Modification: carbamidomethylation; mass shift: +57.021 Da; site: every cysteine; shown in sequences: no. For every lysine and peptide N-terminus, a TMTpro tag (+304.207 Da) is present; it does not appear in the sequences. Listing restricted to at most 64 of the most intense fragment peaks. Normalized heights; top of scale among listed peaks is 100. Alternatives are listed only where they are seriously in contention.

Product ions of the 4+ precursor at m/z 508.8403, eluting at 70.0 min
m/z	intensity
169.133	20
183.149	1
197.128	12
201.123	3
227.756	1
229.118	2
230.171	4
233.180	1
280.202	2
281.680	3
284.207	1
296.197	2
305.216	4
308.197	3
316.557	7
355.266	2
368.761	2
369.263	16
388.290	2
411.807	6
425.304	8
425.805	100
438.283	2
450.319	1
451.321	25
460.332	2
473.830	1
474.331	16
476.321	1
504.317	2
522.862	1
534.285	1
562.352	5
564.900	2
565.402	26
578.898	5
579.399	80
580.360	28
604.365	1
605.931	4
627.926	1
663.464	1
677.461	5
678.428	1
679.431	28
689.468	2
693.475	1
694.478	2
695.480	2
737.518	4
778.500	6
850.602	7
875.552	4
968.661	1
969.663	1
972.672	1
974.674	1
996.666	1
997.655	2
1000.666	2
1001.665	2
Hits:
1. KLPPLPVVEK (confidence 0.99)
Calculated monoisotopic mass: 2031.3278 Da; Share of listed intensity explained: 79%; Backbone bonds with an ion: 9 of 9; Protein match: Double-stranded RNA-binding protein Staufen homolog 2 (STAU2, Q9NUL3); Organism: Homo sapiens; Order not fixed by the main ion series: none
Ion assignments: b2 2+ (425.805) | b5 2+ (579.399) | y3 (679.431) | y2 (580.360) | y1 (451.321) | PV-CO internal (169.133) | b1 2+ (369.263) | b3 2+ (474.331) | PV internal (197.128) | b2 (850.602) | y4 (778.500) | b7 2+ (677.461) | y2-H2O (562.352) | tag ion (305.216) | b1 (737.518) | y5 (875.552) | VE-CO internal (201.123) | LPP internal (308.197) | y2-H2O 2+ (281.680) | PVV internal (296.197) | PPLPV internal (504.317) | y5 2+ (438.283) | VE internal (229.118) | b4 2+ (522.862) | b6 2+ (627.926)

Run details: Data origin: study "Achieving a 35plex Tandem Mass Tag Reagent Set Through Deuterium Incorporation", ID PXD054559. The sample material stems from Homo sapiens. Experimental condition: material: cells. The peptides come from proteins digested with trypsin. The experiment used HCD for fragmentation.